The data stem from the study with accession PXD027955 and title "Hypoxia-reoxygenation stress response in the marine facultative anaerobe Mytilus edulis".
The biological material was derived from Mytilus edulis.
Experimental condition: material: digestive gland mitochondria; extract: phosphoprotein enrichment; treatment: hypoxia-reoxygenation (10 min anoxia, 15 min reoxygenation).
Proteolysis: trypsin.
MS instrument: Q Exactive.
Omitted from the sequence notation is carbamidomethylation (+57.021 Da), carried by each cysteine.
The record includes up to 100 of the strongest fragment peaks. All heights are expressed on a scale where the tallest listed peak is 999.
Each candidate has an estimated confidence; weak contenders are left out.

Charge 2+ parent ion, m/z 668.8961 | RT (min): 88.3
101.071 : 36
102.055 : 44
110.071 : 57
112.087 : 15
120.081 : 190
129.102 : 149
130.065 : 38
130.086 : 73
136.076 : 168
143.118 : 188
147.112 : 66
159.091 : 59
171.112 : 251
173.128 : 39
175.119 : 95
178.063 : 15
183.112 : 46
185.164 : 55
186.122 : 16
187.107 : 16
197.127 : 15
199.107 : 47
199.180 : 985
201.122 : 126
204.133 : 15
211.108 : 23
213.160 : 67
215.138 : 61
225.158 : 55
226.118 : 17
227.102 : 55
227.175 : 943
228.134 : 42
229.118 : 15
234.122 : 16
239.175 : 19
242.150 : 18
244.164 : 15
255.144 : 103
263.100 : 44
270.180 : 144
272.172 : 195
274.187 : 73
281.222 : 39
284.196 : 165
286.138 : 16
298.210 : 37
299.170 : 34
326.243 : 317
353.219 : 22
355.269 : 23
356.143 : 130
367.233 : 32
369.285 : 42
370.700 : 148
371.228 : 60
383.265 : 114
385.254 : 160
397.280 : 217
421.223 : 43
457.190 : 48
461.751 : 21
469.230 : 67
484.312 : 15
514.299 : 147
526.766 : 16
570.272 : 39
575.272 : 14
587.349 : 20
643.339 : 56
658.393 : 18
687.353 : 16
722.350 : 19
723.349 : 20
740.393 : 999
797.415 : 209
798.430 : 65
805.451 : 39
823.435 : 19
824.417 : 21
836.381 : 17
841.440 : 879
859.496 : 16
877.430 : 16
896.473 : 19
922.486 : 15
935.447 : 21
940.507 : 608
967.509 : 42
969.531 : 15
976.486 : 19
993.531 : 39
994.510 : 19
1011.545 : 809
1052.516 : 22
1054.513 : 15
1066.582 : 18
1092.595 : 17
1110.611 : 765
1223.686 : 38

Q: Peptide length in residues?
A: 12 residues.

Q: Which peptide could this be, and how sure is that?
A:
#1 LIVAVTPEEIPR 99%

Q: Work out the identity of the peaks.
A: y1 = 175.119; y2 = 272.172; y3 = 385.254; y4 = 514.299; y5 = 643.339; y6 = 740.393; y6^2 = 370.700; y7 = 841.440; y7^2 = 421.223; y8 = 940.507; y9 = 1011.545; y10 = 1110.611; y11 = 1223.686; b2 = 227.175; b3 = 326.243; b4 = 397.280; y2-NH3 = 255.144; y7-H2O = 823.435; y7-NH3 = 824.417; y8-H2O^2 = 461.751; y9-H2O = 993.531; y9-NH3 = 994.510; y10-H2O = 1092.595; a2 = 199.180; a4 = 369.285; int(VA-CO) = 143.118; int(VA) = 171.112; int(VT-CO) = 173.128; int(VT-H2O) = 183.112; int(IV-CO) = 185.164; int(TP) = 199.107; int(VT) = 201.122; int(IV) = 213.160; int(PE) = 227.102; int(VAV) = 270.180; int(IVA) = 284.196; int(PEE) = 356.143; int(VAVT) = 371.228; int(IVAV) = 383.265; int(TPEE) = 457.190; int(PEEI) = 469.230; imm(E) = 102.055; imm(R-NH3) = 112.087

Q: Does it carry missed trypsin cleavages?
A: No, none.

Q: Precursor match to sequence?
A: Error in ppm: +1.1 (calculated m/z 668.8954).

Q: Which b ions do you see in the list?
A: b2, b3 and b4.